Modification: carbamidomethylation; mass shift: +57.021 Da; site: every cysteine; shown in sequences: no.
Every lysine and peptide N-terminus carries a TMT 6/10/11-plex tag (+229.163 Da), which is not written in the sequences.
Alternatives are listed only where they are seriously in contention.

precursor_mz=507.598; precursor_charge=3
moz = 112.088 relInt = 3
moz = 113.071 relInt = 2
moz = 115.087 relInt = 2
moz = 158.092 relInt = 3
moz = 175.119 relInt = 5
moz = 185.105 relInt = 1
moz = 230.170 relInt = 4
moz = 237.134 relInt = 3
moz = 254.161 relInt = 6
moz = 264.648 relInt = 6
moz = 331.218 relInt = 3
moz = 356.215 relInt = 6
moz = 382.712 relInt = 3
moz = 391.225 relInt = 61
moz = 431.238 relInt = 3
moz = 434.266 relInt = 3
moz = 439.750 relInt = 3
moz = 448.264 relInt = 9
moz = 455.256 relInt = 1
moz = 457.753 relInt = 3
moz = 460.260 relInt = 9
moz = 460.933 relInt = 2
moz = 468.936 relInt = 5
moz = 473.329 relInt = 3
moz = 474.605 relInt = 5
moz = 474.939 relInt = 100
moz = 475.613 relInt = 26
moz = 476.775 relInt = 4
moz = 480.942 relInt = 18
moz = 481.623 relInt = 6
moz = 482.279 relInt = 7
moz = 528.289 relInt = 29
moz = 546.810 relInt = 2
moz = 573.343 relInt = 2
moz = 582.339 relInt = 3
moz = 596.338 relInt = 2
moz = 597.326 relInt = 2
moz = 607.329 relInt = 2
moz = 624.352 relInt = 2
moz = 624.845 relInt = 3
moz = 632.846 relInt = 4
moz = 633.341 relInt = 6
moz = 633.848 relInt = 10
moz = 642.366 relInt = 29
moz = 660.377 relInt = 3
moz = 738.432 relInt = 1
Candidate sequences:
1. TELS[Phospho]PRPGAAGR (confidence 0.99)
Modified residues: phosphorylation on S4 | Share of listed intensity explained: 69% | Bonds covered: 7 of 11 | Protein match: Translation initiation factor eIF2B subunit delta (Eif2b4, Q61749) | Observed mass: 1519.772 Da
Annotation: 112.088: immonium R-NH3; 158.092: y1-NH3; 175.119: y1; 230.170: cleaved tag; 254.161: PR internal; 264.648: y6^2+; 331.218: b1; 382.712: y8-NH3^2+; 391.225: y8^2+; 431.238: y5; 448.264: b6-H3PO4^2+; 460.260: b2; 474.939: precursor-H3PO4^3+; 482.279: y10-H3PO4^2+; 528.289: y6; 573.343: b3; 596.338: b10-H3PO4^2+; 624.845: b11-H3PO4^2+; 642.366: b4-H3PO4

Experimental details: Taxon: Mus musculus. Liver lysed in 8 M urea, reduced, alkylated and trypsin-digested. Peptides TMT-labelled and pooled, fractionated by high-pH reverse-phase HPLC into 12 fractions, IMAC phosphopeptide enrichment, then LC-MS/MS on a Q Exactive Plus. Conditions of this sample: material: liver; extract: phosphopeptides (IMAC enrichment). The sample was digested using trypsin. Fragmentation: HCD; instrument: Q Exactive Plus.